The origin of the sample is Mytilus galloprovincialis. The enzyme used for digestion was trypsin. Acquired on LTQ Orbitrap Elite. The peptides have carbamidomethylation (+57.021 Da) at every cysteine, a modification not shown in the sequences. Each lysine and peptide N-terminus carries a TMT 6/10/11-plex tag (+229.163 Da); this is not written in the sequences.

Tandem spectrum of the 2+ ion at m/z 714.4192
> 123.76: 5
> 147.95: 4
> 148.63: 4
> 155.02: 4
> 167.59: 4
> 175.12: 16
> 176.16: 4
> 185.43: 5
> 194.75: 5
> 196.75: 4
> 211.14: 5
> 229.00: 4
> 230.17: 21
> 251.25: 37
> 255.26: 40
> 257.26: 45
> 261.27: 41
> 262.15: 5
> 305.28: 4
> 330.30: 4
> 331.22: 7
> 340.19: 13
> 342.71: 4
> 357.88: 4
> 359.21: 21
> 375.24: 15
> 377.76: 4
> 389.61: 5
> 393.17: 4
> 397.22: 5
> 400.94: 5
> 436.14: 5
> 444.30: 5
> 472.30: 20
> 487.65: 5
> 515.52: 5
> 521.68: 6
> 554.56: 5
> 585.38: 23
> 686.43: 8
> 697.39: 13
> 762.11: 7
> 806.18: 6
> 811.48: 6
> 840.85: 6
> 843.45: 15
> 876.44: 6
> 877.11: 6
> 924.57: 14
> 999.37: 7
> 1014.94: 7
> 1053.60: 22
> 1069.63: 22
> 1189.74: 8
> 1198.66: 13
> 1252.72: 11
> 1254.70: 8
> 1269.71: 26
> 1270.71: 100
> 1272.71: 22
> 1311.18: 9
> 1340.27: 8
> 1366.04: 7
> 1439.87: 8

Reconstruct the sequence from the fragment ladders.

The 2+ precursor at m/z 714.4192 corresponds to a neutral mass of 1426.824 Da.

y ladder (C-terminus first), start = water + proton (19.018):
y1 175.12: +156.10 = R
y2 262.15: +87.03 = S
y3 375.24: +113.09 = L/I
y ion 843.45: +468.21 = a gap, not read here
y ion 1069.63: +226.18 = maybe L/I + L/I
MH+ - last y ion: 358.20 = E with the terminal +229.16

b series (read from the N-terminus; start 1.007, a proton):
b1 359.21: +358.20 = E with the terminal +229.16
b2 472.30: +113.09 = L/I
b3 585.38: +113.08 = L/I
b5 811.48: +226.10 = a gap, perhaps E + P
b6 924.57: +113.09 = L/I
b7 1053.60: +129.03 = E
Last b ion to MH+ minus water: 356.22 = a gap, not read here

Partial sequence: ELL[gap 226.10]LELSR. L stands for leucine or isoleucine, which have the same mass.

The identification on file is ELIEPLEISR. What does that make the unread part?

EP accounts for the 226.10 gap (calc. 226.095).
The peptide's calculated mass is 1426.823 Da.

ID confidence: 0.99
Fragment ions:
- 175.12: y1
- 230.17: tag ion
- 262.15: y2
- 331.22: a1
- 340.19: internal IEP
- 359.21: b1
- 375.24: y3
- 444.30: a2
- 472.30: b2
- 585.38: b3
- 697.39: y6-NH3
- 811.48: b5
- 843.45: y7
- 924.57: b6
- 1053.60: b7
- 1069.63: y9